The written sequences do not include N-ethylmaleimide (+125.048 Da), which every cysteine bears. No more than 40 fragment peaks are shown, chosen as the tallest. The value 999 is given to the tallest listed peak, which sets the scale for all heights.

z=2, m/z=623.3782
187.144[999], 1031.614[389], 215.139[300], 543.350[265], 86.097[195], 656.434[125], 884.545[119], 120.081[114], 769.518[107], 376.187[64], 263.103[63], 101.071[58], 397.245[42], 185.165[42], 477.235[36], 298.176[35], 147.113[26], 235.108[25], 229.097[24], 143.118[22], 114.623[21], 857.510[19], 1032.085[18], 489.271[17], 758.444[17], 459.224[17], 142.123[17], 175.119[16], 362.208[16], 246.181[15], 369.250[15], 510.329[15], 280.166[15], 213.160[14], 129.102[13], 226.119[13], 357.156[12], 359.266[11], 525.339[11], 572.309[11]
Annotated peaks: 147.11 is y(1) +K; 246.18 is y(2) +V; 359.27 is y(3) +L; 543.35 is y(5) +PS; 656.43 is y(6) +L; 769.52 is y(7) +I; 884.55 is y(8) +D; 1031.61 is y(9) +F; 215.14 is b(2) +TI; 362.21 is b(3) +F; 477.24 is b(4) +D; 129.10 is y(1)-H2O; 525.34 is y(5)-H2O; 459.22 is b(4)-H2O; 572.31 is b(5)-H2O; 187.14 is a(2); 185.17 is int(LV-CO); 213.16 is int(LV); 235.11 is int(FD-CO); 263.10 is int(FD); 280.17 is int(LPS-H2O); 298.18 is int(LPS); 376.19 is int(IFD); 397.25 is int(PSLV); 489.27 is int(IFDI); 86.10 is imm. L/I; 120.08 is imm. F
Leading candidate: TIFDILPSLVK
Posterior probability: 0.99
Modified residues: none | Elemental formula: C60H100N12O16 | Error: +3.1 ppm | Cleavages seen: 8 of 10

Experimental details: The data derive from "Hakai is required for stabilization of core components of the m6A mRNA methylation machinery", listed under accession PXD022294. Sampled organism(s): Drosophila melanogaster. Sample conditions: strain: S2R+; material: cells; genotype: control knockdown (lacZ dsRNA). The proteins had been digested by trypsin. Peptides were fragmented with HCD and the spectra were recorded on Q Exactive Plus.